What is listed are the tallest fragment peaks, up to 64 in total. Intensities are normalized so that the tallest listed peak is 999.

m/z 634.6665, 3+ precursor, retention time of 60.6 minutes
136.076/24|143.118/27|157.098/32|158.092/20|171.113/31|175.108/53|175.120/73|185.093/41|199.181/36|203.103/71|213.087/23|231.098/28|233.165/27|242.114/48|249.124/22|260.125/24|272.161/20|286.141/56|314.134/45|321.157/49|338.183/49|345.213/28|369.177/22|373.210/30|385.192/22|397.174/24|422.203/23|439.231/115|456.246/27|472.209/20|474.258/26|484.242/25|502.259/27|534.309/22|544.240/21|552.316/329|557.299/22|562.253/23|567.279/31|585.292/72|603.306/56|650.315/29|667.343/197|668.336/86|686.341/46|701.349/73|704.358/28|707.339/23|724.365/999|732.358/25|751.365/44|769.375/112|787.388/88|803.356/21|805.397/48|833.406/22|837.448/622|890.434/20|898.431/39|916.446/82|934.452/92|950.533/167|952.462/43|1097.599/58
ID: TTGITETTFIIGDLTYR
Certainty: 0.99
Chemical formula: C85H136N20O29
Calculated mass: 1900.9782 Da
Precursor error: -0.3 ppm
Explained intensity: 80%
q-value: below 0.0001
Protein: Uncharacterized protein (FUG_LOCUS407374, A0A2H3HBK8)
Protein positions: 181-197
Order not fixed by the main ion series: none
Peak assignments: 175.120 y1 | 338.183 y2 | 439.231 y3 | 552.316 y4 | 667.343 y5 | 724.365 y6 | 837.448 y7 | 950.533 y8 | 1097.599 y9 | 203.103 b2 | 260.125 b3 | 373.210 b4 | 474.258 b5 | 603.306 b6 | 805.397 b8 | 952.462 b9 | 158.092 y1-NH3 | 321.157 y2-NH3 | 422.203 y3-NH3 | 534.309 y4-H2O | 650.315 y5-NH3 | 707.339 y6-NH3 | 185.093 b2-H2O | 242.114 b3-H2O | 456.246 b5-H2O | 585.292 b6-H2O | 686.341 b7-H2O | 787.388 b8-H2O | 934.452 b9-H2O | 175.108 a2 | 345.213 a4 | 143.118 internal GI-CO | 171.113 internal GI | 213.087 internal TE-H2O | 231.098 internal TE | 249.124 internal TF | 272.161 internal TGI | 286.141 internal IGD | 136.076 immonium Y

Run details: Organism of origin: Fusarium graminearum. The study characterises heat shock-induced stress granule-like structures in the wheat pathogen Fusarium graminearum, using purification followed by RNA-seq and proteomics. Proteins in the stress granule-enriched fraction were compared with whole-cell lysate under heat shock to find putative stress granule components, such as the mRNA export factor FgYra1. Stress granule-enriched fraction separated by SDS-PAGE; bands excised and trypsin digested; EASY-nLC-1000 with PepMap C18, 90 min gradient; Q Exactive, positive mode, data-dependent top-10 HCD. Sample conditions: extract: stress granule-enriched fraction. Digestion was done with trypsin. Note that the instrument was Q Exactive.